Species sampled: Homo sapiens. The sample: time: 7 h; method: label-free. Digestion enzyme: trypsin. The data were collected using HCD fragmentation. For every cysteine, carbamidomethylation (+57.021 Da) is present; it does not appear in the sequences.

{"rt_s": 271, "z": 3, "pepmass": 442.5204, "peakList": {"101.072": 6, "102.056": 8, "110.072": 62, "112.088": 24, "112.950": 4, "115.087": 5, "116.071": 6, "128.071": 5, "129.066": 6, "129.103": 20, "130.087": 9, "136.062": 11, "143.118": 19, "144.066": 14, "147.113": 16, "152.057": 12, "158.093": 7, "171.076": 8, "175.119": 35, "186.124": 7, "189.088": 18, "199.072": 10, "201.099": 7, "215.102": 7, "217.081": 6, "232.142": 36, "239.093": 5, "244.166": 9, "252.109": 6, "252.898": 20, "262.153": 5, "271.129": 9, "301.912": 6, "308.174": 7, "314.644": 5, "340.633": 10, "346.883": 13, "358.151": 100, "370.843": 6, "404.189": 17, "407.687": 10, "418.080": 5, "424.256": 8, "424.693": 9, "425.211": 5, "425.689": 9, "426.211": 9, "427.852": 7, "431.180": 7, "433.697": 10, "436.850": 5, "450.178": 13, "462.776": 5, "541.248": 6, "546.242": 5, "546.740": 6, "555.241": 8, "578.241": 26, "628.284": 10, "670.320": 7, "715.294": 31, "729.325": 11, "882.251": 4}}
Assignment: DTENHTSHGDGR (prob. 0.99)
Modified residues: none | Calculated monoisotopic mass: 1324.5392 Da | Precursor mass error: +0.1 ppm | Share of listed intensity explained: 38% | Backbone bonds with an ion: 8 of 11 | Taxon: Homo sapiens
Annotated peaks: imm H (110.072), y2+ (232.142), y1+ (175.119), imm R-NH3 (112.088), a2+ (189.088), y4+ (404.189), y7+ (729.325), b2-H2O+ (199.072), b6-H2O++ (340.633), y6+ (628.284), y8++ (433.697), y8-H2O++ (424.693), y5++ (271.129), y10++ (555.241), imm E (102.056), y1-NH3+ (158.093), y5+ (541.248), b2+ (217.081), p-NH3+++ (436.850), y6++ (314.644)